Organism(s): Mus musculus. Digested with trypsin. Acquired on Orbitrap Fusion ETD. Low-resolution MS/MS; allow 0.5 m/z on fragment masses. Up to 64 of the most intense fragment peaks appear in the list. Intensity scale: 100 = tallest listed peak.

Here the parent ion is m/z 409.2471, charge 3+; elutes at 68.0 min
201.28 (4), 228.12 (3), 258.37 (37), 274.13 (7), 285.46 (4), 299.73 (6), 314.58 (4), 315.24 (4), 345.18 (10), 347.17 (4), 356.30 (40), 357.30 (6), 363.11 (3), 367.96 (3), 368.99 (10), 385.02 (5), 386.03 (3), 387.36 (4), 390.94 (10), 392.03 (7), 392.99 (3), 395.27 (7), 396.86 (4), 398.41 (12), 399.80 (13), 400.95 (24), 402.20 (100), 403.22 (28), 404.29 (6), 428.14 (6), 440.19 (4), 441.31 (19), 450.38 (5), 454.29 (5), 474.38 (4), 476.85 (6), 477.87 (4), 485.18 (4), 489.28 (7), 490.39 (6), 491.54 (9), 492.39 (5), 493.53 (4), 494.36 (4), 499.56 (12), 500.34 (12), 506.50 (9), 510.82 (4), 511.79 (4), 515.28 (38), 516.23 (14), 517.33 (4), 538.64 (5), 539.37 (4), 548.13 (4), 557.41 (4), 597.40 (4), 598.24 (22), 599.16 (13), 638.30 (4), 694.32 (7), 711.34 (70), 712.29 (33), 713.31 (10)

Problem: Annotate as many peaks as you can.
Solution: y2 +VR 274.13, y3 +A 345.18, y4 +G 402.20, y5 +I 515.28, y5(2+) 258.37, b2 +NL 228.12, b4 +QE 485.18, b5 +I 598.24, b6 +L 711.34, b6(2+) 356.30, b8(2+) +IG 441.31, y4 M+1 403.22, y5 M+1 516.23, b6 M+1 712.29

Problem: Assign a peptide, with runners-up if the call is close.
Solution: NLQEILIGAVR (prob. 0.99)

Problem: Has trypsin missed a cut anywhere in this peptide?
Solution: No missed cleavages.

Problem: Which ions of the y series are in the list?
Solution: y2, y3, y4 and y5.

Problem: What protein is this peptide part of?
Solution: Epidermal growth factor receptor (Egfr, Q01279), residues 139 to 149.

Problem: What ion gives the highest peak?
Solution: The peak at m/z 402.20 belongs to y4, i.e. the last 4 residues (GAVR), charge 1+.